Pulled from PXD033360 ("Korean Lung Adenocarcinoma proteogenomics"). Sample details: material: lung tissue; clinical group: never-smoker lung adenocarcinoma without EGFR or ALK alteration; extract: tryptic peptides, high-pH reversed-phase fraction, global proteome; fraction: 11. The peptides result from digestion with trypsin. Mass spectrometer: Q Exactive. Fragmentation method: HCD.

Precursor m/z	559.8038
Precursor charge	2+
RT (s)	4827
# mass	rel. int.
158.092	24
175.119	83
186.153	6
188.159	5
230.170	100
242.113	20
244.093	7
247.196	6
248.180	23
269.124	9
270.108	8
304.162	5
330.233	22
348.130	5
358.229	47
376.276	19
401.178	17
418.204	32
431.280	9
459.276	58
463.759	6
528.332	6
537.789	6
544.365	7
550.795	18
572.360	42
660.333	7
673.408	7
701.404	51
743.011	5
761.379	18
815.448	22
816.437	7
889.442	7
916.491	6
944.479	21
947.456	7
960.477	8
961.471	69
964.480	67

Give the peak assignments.
y1 +R at 175.12; y2 +E at 304.16; y3 +N at 418.20; y5 +LE at 660.33; y6 +T at 761.38; b1 +(tmt)-Q at 358.23; b2 +T at 459.28; b3 +L at 572.36; b4 +E at 701.40; b5 +N at 815.45; y1-NH3 at 158.09; y3-NH3 at 401.18; a1 at 330.23; a2 at 431.28; a3 at 544.37; a4 at 673.41; parent-H2O^2 at 550.80; internal-EN at 244.09; intact tag at 230.17

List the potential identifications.
(tmt)-QTLENER
Probability: 99%

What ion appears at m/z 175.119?
m/z 175.119 is due to y1, that is, the last residue (R), charge 1+.

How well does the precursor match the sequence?
Error 0.0 ppm vs. calculated m/z 559.8038.